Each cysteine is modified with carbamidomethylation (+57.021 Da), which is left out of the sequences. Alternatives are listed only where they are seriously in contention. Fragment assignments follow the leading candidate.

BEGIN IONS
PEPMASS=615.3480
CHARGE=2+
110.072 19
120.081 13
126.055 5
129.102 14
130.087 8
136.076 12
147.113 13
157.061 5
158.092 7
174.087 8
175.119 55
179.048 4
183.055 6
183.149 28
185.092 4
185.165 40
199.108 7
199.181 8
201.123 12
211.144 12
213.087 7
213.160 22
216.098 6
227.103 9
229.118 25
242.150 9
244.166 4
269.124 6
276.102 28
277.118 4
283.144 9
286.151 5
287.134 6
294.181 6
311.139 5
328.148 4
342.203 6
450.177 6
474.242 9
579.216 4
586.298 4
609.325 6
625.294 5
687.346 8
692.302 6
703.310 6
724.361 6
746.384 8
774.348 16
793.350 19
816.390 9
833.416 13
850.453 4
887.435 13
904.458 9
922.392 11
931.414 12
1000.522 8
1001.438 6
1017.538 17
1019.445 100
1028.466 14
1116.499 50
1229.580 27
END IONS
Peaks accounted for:
  110.072 imm(H)
  120.081 imm(F)
  129.102 y1-H2O
  130.087 y1-NH3
  147.113 y1
  185.165 a2
  213.160 b2
  294.181 y2
  609.325 y5
  746.384 y6
  816.390 y7-NH3
  833.416 y7
  887.435 y8-NH3
  904.458 y8
  1017.538 y9
Possible identities:
1) VILASHSEVFK: 99%
PTMs: none; Calculated monoisotopic mass: 1228.6816 Da; Precursor mass error: -0.1 ppm; Share of listed intensity explained: 25%; Protein match: SFRICE_004378 (LOC118263119, A0A2H1WPJ0); Position in protein: 207-217; Species: Spodoptera frugiperda; Neutral mass: 1228.681 Da; Residues whose order the peaks leave open: V1-I2, S7-V9

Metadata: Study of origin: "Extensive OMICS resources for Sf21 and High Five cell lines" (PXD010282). The study covers Spodoptera frugiperda and Trichoplusia ni. Enzyme used for proteolysis: trypsin. Fragments with a clear isotope pattern were recalculated as singly charged ions.